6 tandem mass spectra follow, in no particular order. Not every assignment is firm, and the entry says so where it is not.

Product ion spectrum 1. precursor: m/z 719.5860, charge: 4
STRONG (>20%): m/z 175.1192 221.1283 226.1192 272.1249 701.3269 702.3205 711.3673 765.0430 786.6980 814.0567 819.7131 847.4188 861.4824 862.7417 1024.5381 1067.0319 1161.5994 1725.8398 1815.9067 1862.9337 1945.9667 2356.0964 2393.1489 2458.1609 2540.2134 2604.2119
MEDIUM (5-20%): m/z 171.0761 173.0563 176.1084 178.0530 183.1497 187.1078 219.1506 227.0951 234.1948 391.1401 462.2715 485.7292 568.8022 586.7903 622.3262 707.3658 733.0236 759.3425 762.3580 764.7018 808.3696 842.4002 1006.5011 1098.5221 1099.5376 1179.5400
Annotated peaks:
175.1192,y1
462.2715,y4
861.4824,y7
1024.5381,y8
1161.5994,y9
1725.8398,y14
1862.9337,y15
1098.5221,y18^2
2356.0964,y19
819.7131,y20^3
2604.2119,y21
173.0563,b2
272.1249,b3
1945.9667,y16-CH4SO
2393.1489,y20-CH4SO
2540.2134,y21-CH4SO
187.1078,internal SV
Top hit: GDVFTC[+57.0215]SVM[+15.9949]HEALHNHYTQK[+42.0106]SISR
Estimated probability: 0.70
Competing matches: GDVFTC[+57.0215]SVMH[+15.9949]EALHNHYTQK[+42.0106]SISR, probability 0.05; GDVFTC[+57.0215]SVMHEALH[+15.9949]NHYTQK[+42.0106]SISR, probability 0.05
Positional isomers that this scan does not fully resolve.

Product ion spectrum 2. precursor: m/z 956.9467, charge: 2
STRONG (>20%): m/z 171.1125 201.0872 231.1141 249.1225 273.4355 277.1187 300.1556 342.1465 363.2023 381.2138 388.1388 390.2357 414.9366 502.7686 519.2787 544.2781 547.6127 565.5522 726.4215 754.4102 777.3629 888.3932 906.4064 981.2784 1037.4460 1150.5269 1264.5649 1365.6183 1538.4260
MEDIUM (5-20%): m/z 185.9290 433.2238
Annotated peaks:
390.2357,y3
519.2787,y4
777.3629,y6
906.4064,y7
1037.4460,y8
1150.5269,y9
1264.5649,y10
1365.6183,y11
171.1125,b2
300.1556,b3
888.3932,y7-H2O
201.0872,internal AE
231.1141,internal FT-H2O
249.1225,internal FT
277.1187,internal EF
Top hit: VAEFTTNLMEEEEK[+27.9949]SK
Estimated probability: 0.85
Error: +0.9 ppm
Protein match: Myosin-9 (Myh9, Q8VDD5)

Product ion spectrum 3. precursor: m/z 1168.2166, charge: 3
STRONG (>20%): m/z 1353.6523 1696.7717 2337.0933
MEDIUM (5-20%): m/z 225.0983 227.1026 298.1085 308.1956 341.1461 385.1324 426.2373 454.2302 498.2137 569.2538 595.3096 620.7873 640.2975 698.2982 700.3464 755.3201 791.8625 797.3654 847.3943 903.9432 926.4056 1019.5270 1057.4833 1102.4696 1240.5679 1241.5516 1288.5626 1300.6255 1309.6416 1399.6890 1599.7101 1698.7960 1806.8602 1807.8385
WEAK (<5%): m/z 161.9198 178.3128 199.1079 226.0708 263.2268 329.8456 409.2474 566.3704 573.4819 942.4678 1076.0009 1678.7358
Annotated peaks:
298.1085,y2
640.2975,y5
755.3201,y6
1102.4696,y9
1599.7101,y14
1696.7717,y15
225.0983,b2
385.1324,b3
498.2137,b4
569.2538,b5
698.2982,b6
797.3654,b7
926.4056,b8
1240.5679,b11
620.7873,b11^2
1353.6523,b12
847.3943,b15^2
1806.8602,b16
903.9432,b16^2
1678.7358,b30^2
791.8625,y14-NH3^2
199.1079,internal PE-CO
227.1026,internal PE
308.1956,internal LPP
341.1461,internal PEN
409.2474,internal PPLT
454.2302,internal IPEN
595.3096,internal PPLTAD
Top hit: SHC[+57.0215]IAEVEKDAIPENLPPLTADFAEDKDVC[+47.9847]K
Estimated probability: 0.90
Error: +0.0 ppm
Protein match: Albumin (ALB, P02769)

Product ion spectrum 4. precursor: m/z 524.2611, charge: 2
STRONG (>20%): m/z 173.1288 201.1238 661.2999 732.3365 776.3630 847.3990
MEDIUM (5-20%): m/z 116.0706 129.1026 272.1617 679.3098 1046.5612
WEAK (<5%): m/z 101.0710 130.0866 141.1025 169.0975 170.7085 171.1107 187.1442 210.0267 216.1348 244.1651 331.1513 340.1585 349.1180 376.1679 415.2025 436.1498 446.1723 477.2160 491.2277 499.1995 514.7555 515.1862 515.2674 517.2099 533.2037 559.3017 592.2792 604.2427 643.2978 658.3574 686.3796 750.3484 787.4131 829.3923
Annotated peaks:
116.0706,y1
244.1651,y2
491.2277,y4
592.2792,y5
679.3098,y6
340.1585,y6^2
776.3630,y7
847.3990,y8
201.1238,b2
272.1617,b3
661.2999,y6-H2O
331.1513,y6-H2O^2
829.3923,y8-H2O
415.2025,y8-H2O^2
173.1288,a2
141.1025,internal AP-CO
169.0975,internal AP
216.1348,internal SK
349.1180,internal STC[+57.0215]
376.1679,internal C[+57.0215]SK
436.1498,internal STC[+57.0215]S
446.1723,internal PSTC[+57.0215]
477.2160,internal TC[+57.0215]SK
533.2037,internal PSTC[+57.0215]S
Top hit: TVAPSTC[+57.0215]SKP
Estimated probability: 0.99
Error: +1.0 ppm

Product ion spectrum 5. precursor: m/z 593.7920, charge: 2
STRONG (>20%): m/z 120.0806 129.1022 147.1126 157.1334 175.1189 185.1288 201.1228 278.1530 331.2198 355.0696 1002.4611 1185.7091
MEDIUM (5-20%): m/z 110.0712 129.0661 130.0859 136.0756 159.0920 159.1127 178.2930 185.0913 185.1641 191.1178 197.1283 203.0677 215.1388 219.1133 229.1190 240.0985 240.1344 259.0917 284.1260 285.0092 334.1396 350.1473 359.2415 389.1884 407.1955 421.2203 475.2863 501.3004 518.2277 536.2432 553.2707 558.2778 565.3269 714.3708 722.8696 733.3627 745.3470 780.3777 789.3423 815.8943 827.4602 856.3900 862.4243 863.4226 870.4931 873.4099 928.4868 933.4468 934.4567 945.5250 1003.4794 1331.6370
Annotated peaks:
147.1126,y1
278.1530,y2
407.1955,y3
518.2277,y4
745.3470,y6
873.4099,y7
1002.4611,y8
558.2778,y9^2
185.1288,b2
780.3777,b7
129.1022,y1-H2O
130.0859,y1-NH3
389.1884,y3-H2O
856.3900,y7-NH3
553.2707,b5-NH3
157.1334,a2
Top hit: ALEQQVE[-18.0106]EMK
Estimated probability: 0.75
Competing matches: ALEQQVEE[-18.0106]MK, probability 0.05
Positional isomers that this scan does not fully resolve.

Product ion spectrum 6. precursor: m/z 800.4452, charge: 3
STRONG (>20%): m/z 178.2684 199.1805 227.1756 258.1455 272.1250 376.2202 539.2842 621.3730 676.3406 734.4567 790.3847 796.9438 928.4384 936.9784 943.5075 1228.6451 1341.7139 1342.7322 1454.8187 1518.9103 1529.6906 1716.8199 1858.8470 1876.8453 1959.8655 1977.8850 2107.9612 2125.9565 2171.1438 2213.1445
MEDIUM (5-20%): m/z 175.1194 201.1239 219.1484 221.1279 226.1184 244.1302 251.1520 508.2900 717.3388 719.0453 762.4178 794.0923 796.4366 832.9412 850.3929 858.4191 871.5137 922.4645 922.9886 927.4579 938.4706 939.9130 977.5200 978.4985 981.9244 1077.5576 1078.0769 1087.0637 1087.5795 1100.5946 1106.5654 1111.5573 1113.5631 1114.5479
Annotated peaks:
175.1194,y1
508.2900,y4
621.3730,y5
734.4567,y6
871.5137,y7
1228.6451,y10
1341.7139,y11
1454.8187,y12
796.4366,y13^2
2171.1438,y18
227.1756,b2
943.5075,b8
977.5200,y16-NH3^2
1077.5576,y18-NH3^2
199.1805,a2
794.0923,precursor-NH3^3
796.9438,y13^2 isotope
Top hit: ILSLQNHHIIENNHILYLGR picked at isotope +2
Estimated probability: 0.98
Protein match: Protein mono-ADP-ribosyltransferase PARP9 (PARP9, Q8IXQ6)

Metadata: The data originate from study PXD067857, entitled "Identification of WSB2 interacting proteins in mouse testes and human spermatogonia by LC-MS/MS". Species in the dataset: Homo sapiens and Mus musculus. The study identifies proteins interacting with WSB2 in mouse testes and in a human spermatogonia cell line. Lysates were immunoprecipitated with an anti-WSB2 antibody or control IgG and the co-precipitated proteins identified by label-free LC-MS/MS. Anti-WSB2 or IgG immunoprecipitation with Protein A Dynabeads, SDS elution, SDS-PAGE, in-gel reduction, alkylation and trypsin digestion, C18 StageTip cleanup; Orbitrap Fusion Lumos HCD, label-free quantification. Proteins were proteolysed with trypsin. For these measurements the instrument was Orbitrap Fusion Lumos. Charge deconvolution was applied to those fragments whose charge was readable.